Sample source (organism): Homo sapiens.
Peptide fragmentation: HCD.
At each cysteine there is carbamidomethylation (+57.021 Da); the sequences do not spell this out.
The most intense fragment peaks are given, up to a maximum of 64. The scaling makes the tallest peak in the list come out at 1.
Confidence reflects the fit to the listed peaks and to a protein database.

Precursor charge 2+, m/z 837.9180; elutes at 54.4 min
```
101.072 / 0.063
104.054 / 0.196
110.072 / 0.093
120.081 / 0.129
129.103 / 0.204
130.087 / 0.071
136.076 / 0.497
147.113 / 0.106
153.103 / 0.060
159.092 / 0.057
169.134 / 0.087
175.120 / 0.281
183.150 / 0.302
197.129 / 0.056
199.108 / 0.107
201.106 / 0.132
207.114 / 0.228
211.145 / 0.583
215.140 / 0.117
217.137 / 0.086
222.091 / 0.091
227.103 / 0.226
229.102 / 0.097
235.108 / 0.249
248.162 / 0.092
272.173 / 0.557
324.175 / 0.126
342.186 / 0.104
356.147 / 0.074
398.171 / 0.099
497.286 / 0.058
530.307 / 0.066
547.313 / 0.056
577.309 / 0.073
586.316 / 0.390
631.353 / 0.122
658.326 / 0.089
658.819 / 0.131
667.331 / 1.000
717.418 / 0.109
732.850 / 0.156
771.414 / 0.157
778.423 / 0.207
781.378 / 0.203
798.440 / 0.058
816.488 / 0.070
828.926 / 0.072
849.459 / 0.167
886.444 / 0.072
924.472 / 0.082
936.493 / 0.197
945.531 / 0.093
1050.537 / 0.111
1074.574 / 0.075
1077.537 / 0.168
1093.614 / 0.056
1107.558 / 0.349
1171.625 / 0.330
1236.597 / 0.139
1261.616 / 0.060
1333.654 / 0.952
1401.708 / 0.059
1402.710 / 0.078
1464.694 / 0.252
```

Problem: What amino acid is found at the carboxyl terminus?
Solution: Arginine [R].

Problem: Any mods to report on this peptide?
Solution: No, none.

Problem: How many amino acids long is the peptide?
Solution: Length: 15 residues.

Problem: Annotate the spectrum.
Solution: 175.120 [y1 +R]; 530.307 [y4 +QQV]; 631.353 [y5 +T]; 778.423 [y6 +F]; 849.459 [y7 +A]; 936.493 [y8 +S]; 1050.537 [y9 +N]; 1107.558 [y10 +G]; 1236.597 [y11 +E]; 1333.654 [y12 +P]; 667.331 [y12++]; 1464.694 [y13 +M]; 732.850 [y13++]; 781.378 [y14++ +P]; 211.145 [b2 +LP]; 342.186 [b3 +M]; 658.326 [y12-H2O++]; 658.819 [y12-NH3++]; 324.175 [b3-H2O]; 183.150 [a2]; 199.108 [PE-CO internal]; 201.106 [PM-CO internal]; 227.103 [PE internal]; 229.102 [PM internal]; 398.171 [PEGN internal]; 101.072 [imm Q]; 104.054 [imm M]; 120.081 [imm F]

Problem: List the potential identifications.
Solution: LPMPEGNSAFTQQVR
Reliability: secure, 99%

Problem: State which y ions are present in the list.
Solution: y1, y4, y5, y6, y7, y8, y9, y10, y11, y12, y13 and y14.

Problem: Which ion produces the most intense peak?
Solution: Identity of m/z 667.331: y12++ - the last 12 residues (PEGNSAFTQQVR), charge 2+.

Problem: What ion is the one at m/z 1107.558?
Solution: m/z 1107.558 corresponds to y10, i.e. the last 10 residues (GNSAFTQQVR), charge 1+.